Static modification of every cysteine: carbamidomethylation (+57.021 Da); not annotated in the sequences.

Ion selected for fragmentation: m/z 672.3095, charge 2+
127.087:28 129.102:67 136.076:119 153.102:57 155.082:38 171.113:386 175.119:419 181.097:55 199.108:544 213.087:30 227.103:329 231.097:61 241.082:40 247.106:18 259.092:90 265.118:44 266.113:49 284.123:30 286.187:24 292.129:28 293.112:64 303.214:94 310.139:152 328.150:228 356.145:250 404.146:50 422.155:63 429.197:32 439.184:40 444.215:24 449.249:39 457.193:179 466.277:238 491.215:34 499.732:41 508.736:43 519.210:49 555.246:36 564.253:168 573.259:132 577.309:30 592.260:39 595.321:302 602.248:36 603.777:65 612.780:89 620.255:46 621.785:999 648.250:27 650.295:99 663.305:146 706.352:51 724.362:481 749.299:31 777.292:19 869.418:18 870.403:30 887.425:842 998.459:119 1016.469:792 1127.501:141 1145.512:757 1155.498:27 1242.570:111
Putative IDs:
1) TPEEYEEYKR	very strong, 99%
Theoretical neutral mass: 1342.6041 Da | Precursor error: +0.3 ppm | Protein's organism: Homo sapiens | Observed mass: 1342.604 Da | Stretches of unproven order: none
Fragment assignments:
136.076 imm(Y)
171.113 a_2
175.119 y_1
181.097 b_2-H2O
199.108 b_2
227.103 PE internal
231.097 EE-CO internal
241.082 EE-H2O internal
259.092 EE internal
265.118 EY-CO internal
286.187 y_2-NH3
293.112 EY internal
303.214 y_2
310.139 b_3-H2O
328.150 b_3
356.145 PEE internal
404.146 EEY-H2O internal
422.155 EEY internal
429.197 a_4
439.184 b_4-H2O
444.215 y_6²⁺
449.249 y_3-NH3
457.193 b_4
466.277 y_3
499.732 y_7-H2O²⁺
508.736 y_7²⁺
519.210 PEEY internal
564.253 y_8-H2O²⁺
573.259 y_8²⁺
577.309 y_4-H2O
592.260 a_5
595.321 y_4
602.248 b_5-H2O
612.780 y_9-H2O²⁺
620.255 b_5
621.785 y_9²⁺
648.250 PEEYE internal
663.305 precursor-H2O²⁺
706.352 y_5-H2O
724.362 y_5
749.299 b_6
777.292 PEEYEE internal
869.418 y_6-H2O
870.403 y_6-NH3
887.425 y_6
998.459 y_7-H2O
1016.469 y_7
1127.501 y_8-H2O
1145.512 y_8
1242.570 y_9

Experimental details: Sample species: Homo sapiens. Precursors were fragmented using HCD.